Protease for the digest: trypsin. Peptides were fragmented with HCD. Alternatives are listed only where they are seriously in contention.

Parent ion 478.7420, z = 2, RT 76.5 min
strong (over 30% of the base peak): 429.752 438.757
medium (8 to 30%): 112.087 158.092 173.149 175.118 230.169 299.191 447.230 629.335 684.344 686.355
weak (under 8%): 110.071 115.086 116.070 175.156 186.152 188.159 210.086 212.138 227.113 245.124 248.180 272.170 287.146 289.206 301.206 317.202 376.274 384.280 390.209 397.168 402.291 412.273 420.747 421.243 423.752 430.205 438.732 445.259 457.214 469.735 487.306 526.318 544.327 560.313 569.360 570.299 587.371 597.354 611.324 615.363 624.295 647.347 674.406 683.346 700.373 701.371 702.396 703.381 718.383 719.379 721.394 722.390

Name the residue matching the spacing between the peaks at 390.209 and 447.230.
Gap 57.021: glycine (G), residue mass 57.021.

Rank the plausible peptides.
[+229.1629]-S[+79.9663]IGGASR
Match confidence: secure

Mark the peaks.
immonium R-NH3 at 112.09; y(1)-NH3 at 158.09; y(1) at 175.12; whole tag at 230.17; y(2)-NH3 at 245.12; y(4) at 390.21; b(1) at 397.17; b(2)-H3PO4 at 412.27; parent-H3PO4++ at 429.75; y(5)-NH3 at 430.21; y(5) at 447.23; parent-H2O++ at 469.74; b(4)-H3PO4 at 526.32; y(6) at 560.31; b(5)-H3PO4 at 597.35; b(4) at 624.30

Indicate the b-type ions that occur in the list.
b1 and b4.

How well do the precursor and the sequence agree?
The theoretical value, m/z 478.7418, yields a relative error of +0.4 ppm.